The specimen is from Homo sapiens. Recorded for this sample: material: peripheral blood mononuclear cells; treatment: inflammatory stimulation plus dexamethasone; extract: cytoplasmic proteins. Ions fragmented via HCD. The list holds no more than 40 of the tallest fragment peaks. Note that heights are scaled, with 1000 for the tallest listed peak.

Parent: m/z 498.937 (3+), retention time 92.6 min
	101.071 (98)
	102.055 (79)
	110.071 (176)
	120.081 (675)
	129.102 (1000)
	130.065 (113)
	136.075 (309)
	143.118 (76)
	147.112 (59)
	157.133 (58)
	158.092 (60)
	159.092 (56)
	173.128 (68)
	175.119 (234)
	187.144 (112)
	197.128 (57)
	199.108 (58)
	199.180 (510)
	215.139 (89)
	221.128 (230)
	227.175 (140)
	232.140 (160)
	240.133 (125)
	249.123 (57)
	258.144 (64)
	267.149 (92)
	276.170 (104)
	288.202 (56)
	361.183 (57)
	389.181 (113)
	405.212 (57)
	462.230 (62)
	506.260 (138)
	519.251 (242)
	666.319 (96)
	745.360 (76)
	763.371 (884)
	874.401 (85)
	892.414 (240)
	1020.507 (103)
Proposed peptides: {"ILTFKEPFGTEGR": "99%"}
PTMs: none
Molecular formula: C69H107N17O20
Calculated mass: 1493.7878 Da
Backbone bonds with an ion: 10 of 12
Protein match: Glucose-6-phosphate 1-dehydrogenase (G6PD, P11413)
Organism: Homo sapiens
Precursor neutral mass: 1493.789 Da
Order not fixed by the main ion series: T3-F4
Ions assigned: 102.055 (E immonium) | 120.081 (F immonium) | 158.092 (y1-NH3+) | 175.119 (y1+) | 187.144 (int(LT-CO)) | 197.128 (int(LT-H2O)) | 199.180 (a2+) | 215.139 (int(LT)) | 221.128 (int(TF-CO)) | 227.175 (b2+) | 232.140 (y2+) | 240.133 (int(KE-H2O)) | 249.123 (int(TF)) | 258.144 (int(KE)) | 276.170 (int(FK)) | 361.183 (y3+) | 405.212 (int(FKE)) | 462.230 (y4+) | 506.260 (int(TFKE)) | 519.251 (y5+) | 666.319 (y6+) | 745.360 (y7-H2O+) | 763.371 (y7+) | 874.401 (y8-H2O+) | 892.414 (y8+) | 1020.507 (y9+)